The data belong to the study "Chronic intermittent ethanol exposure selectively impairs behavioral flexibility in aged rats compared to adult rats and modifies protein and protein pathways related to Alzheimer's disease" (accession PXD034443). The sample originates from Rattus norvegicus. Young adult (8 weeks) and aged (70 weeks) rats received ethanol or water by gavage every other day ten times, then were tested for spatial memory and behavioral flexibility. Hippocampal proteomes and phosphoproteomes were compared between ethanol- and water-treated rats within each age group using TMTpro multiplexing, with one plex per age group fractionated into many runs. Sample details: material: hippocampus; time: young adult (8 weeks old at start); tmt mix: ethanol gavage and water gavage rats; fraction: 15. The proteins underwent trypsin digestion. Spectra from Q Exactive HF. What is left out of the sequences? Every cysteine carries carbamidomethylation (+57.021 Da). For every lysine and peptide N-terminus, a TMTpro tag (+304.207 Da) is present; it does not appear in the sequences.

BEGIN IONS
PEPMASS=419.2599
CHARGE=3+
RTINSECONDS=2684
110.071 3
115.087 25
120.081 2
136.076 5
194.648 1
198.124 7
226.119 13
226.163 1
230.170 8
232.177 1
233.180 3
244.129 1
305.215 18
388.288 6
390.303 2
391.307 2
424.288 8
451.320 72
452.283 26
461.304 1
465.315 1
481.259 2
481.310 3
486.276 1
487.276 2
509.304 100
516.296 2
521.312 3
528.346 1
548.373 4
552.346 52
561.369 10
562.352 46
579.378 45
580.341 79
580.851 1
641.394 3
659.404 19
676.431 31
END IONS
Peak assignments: {"451.32": "y1", "226.16": "y1 2+", "579.38": "y3", "676.43": "y4", "580.34": "b3", "561.37": "y3-H2O", "562.35": "y3-NH3", "659.40": "y4-NH3", "552.35": "a3", "226.12": "internal GPA", "120.08": "Imm-F", "305.22": "cleaved tag"}
Sequence: AFGPAGK (likely)
Neutral mass: 1254.758 Da